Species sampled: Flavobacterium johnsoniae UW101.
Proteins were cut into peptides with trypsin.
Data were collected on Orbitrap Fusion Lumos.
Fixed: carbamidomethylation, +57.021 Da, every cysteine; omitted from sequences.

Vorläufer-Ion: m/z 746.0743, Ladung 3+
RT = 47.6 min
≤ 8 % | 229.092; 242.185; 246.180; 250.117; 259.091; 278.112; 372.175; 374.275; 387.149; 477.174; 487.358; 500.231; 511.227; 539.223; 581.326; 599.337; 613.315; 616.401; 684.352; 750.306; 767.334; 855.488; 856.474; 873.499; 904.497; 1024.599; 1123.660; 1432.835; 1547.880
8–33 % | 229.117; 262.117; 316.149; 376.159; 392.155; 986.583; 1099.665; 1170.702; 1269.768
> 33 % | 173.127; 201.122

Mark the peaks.
246.18 (y2 +VK), 374.28 (y3 +K), 487.36 (y4 +L), 616.40 (y5 +E), 873.50 (y7 +QE), 986.58 (y8 +L), 1099.67 (y9 +L), 1170.70 (y10 +A), 1269.77 (y11 +V), 1432.84 (y12 +Y), 904.50 (y15++ +FNN), 201.12 (b2 +SI), 316.15 (b3 +D), 855.49 (y7-H2O), 856.47 (y7-NH3), 173.13 (a2), 229.09 (int(NN)), 229.12 (int(ID)), 242.19 (int(LK)), 250.12 (int(NY-CO)), 259.09 (int(EE)), 262.12 (int(FN)), 278.11 (int(NY)), 372.18 (int(EEL)), 376.16 (int(FNN)), 387.15 (int(QEE)), 392.16 (int(NNY)), 500.23 (int(LQEE)), 539.22 (int(FNNY))

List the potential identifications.
SIDIFNNYVALLQEELKVK 99%

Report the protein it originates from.
Peptidyl-prolyl cis-trans isomerase (Fjoh_3911, A5FCZ3), residues 64 to 82.

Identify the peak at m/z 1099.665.
m/z: 1099.665 | Ion: y9 | Description: the last 9 residues (LLQEELKVK), charge 1+

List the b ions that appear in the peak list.
b2 and b3.